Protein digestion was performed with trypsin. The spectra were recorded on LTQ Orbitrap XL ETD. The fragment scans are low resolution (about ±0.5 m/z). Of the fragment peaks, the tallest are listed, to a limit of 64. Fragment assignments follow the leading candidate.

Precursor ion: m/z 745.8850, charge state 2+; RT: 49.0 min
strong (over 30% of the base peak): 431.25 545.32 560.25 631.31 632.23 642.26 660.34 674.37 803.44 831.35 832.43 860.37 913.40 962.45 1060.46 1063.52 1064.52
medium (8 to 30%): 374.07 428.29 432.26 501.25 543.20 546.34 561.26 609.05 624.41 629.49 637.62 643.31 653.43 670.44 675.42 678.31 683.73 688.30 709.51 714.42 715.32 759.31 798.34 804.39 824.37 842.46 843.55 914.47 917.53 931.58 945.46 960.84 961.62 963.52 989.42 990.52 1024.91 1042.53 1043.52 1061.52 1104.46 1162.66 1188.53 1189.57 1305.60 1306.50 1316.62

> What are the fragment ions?
374.07,y3
431.25,y4
560.25,y5
631.31,y6
831.35,y8
962.45,y9
1063.52,y10
1162.66,y11
428.29,b5
660.34,b7
759.31,b8
860.37,b9
931.58,b10
1060.46,b11
1188.53,b13
1316.62,b14
543.20,y5-NH3
715.32,y7-NH3
945.46,y9-NH3
642.26,b7-H2O
842.46,b9-H2O
1042.53,b11-H2O
501.25,a6
432.26,y4 isotope
561.26,y5 isotope
632.23,y6 isotope
643.31,b7-H2O isotope
832.43,y8 isotope
963.52,y9 isotope
1043.52,b11-H2O isotope
1061.52,b11 isotope
1064.52,y10 isotope

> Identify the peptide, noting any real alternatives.
GSALVTMVTAEGAQR (confidence 99%)

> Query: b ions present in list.
b5, b7, b8, b9, b10, b11, b13 and b14.

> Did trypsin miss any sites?
No, none.

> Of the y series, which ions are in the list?
y3, y4, y5, y6, y8, y9, y10 and y11.